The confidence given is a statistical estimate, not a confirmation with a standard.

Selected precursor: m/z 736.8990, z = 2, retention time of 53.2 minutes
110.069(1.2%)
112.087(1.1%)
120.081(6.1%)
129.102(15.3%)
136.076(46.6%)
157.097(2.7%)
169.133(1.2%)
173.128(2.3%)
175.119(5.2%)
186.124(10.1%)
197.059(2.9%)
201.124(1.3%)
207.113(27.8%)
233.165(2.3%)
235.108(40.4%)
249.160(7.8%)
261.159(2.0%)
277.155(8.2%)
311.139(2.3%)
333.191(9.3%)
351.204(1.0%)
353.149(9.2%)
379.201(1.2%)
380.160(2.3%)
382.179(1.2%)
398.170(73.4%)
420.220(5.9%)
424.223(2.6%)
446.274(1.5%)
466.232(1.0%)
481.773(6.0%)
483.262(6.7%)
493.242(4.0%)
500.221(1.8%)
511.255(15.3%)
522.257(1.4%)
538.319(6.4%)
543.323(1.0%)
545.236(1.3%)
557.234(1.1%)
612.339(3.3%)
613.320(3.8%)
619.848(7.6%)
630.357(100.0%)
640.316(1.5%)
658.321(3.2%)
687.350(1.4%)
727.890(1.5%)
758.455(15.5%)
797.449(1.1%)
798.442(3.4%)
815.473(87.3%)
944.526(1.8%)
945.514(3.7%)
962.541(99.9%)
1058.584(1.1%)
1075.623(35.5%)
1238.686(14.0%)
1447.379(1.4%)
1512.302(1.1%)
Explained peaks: 175.119 = y1 +R | 333.191 = y3 +AS | 420.220 = y4 +S | 630.357 = y6 +PI | 758.455 = y7 +K | 815.473 = y8 +G | 962.541 = y9 +F | 481.773 = y9++ | 1075.623 = y10 +L | 538.319 = y10++ | 1238.686 = y11 +Y | 619.848 = y11++ | 235.108 = b2 +SF | 398.170 = b3 +Y | 511.255 = b4 +L | 658.321 = b5 +F | 798.442 = y8-NH3 | 944.526 = y9-H2O | 945.514 = y9-NH3 | 380.160 = b3-H2O | 493.242 = b4-H2O | 640.316 = b5-H2O | 207.113 = a2 | 483.262 = a4 | 727.890 = precursor-H2O++ | 173.128 = internal IS-CO | 186.124 = internal GK | 201.124 = internal IS | 233.165 = internal LF-CO | 249.160 = internal YL-CO | 261.159 = internal LF | 277.155 = internal YL | 311.139 = internal FY | 424.223 = internal FYL | 446.274 = internal LFGK | 112.087 = imm(R-NH3) | 120.081 = imm(F) | 136.076 = imm(Y)
Sequence: SFYLFGKPISASR
Confidence: almost certain, 99%
Competing matches: none found
Mods: none
Formula: C70H105N17O18
Calculated monoisotopic mass: 1471.7823 Da
Matched intensity: 92%
Protein: Pentafunctional AROM polypeptide (SMACR_02366, A0A8S8ZL03)
Protein's organism: Sordaria macrospora
Observed mass: 1471.783 Da
Order taken from the database: S1-F2, P8-I9, A11-S12

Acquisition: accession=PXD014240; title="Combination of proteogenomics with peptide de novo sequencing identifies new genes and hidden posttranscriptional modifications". This sample is of Sordaria macrospora origin. Sample conditions: strain: R19027 (wild type); genotype: wild type; genome: PRJNA391581; material: mycelium; time: 7 days; medium: BMM liquid medium; method: trypsin digestion, pH 8. Digestion: trypsin.